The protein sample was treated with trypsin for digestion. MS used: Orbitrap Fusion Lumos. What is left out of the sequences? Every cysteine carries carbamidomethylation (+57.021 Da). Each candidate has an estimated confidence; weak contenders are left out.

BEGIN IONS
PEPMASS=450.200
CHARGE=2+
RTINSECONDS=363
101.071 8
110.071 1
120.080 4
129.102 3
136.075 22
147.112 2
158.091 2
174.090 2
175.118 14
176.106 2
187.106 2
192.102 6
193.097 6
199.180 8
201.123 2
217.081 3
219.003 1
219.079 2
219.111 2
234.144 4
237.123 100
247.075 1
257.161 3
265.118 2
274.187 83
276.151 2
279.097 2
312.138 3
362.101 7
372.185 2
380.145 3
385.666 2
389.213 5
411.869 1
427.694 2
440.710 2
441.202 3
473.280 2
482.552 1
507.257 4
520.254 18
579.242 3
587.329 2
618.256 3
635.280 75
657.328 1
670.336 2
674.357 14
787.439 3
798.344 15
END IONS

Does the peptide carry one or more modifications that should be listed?
No, none to report.

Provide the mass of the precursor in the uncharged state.
Neutral mass = 2 × (m/z − 1.00728) = 898.385 Da.

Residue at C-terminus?
Arginine, i.e. R.

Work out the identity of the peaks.
imm. Y 136.075
y1-17 158.091
y1 175.118
int DM-28 219.079
a2 237.123
int DM 247.075
y2-17 257.161
b2 265.118
y2 274.187
int YD 279.097
int DMD 362.101
y3-17 372.185
b3 380.145
y3 389.213
y4 520.254
y5-17 618.256
y5 635.280
y6 798.344

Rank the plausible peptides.
TYDMDVR, confident

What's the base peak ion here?
The identity of the m/z 237.123 peak is a2: the first 2 residues (TY), charge 1+, minus CO.

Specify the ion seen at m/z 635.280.
Assignment for m/z 635.280: y5, i.e. the last 5 residues (DMDVR), charge 1+.

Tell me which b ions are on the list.
b2 and b3.

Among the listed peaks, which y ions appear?
y1, y2, y3, y4, y5 and y6.